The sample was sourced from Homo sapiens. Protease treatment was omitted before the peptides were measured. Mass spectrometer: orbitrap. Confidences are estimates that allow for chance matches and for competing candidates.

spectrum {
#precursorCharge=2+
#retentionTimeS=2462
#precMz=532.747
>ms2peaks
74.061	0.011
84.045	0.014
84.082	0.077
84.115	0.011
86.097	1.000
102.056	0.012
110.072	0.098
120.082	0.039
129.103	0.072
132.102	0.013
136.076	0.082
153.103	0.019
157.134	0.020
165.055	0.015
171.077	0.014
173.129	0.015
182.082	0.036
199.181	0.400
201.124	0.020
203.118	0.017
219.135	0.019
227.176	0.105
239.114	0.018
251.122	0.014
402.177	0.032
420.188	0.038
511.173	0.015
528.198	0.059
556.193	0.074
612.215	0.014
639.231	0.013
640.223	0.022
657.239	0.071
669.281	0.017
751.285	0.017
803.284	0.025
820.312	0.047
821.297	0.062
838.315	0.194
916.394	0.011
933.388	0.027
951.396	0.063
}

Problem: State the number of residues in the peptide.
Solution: Peptide length = 9 residues.

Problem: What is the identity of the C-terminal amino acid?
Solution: That is tyrosine (Y).

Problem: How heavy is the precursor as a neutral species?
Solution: With 1.00728 as the proton mass, (m/z − 1.00728) × 2 = 1063.479 Da.

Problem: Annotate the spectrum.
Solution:
182.082	y1 +Y
420.188	y3 +HT
751.285	y6 +NCN
838.315	y7 +S
951.396	y8 +L
227.176	b2 +IL
402.177	y3-H2O
820.312	y7-H2O
821.297	y7-NH3
933.388	y8-H2O
199.181	a2
173.129	int LS-CO
201.124	int LS
239.114	int HT
74.061	immonium T
86.097	immonium L/I
110.072	immonium H
136.076	immonium Y

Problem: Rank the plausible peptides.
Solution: {"ILSNCNHTY": "high, 99%"}